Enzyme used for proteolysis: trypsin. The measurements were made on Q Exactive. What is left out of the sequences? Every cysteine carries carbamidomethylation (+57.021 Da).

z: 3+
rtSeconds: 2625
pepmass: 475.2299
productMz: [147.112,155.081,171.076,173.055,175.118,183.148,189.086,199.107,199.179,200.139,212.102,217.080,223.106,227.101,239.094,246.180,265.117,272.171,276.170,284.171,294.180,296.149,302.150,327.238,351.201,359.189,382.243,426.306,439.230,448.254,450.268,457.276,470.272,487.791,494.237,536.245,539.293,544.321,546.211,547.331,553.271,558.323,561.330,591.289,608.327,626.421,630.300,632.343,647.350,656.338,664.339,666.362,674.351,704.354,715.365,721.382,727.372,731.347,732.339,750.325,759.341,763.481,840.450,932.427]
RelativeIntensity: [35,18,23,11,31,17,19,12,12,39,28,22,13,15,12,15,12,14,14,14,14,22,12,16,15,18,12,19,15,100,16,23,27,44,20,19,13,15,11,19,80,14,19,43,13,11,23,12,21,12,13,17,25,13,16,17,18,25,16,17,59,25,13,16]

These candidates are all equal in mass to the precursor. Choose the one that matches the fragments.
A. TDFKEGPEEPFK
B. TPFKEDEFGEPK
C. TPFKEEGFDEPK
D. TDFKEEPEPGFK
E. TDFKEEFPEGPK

(D)
b and y ions matched: 4 for A, 2 for B, 2 for C, 8 for D and 5 for E.

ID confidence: almost certain, 99%
Ion assignments:
y(1)	147.112
a(2)	189.086
b(2)	217.080
y(2)-18	276.170
y(2)	294.180
internal PGF	302.150
y(3)	351.201
y(4)	448.254
y(6)-18	656.338
y(6)	674.351
b(6)	750.325
y(8)	932.427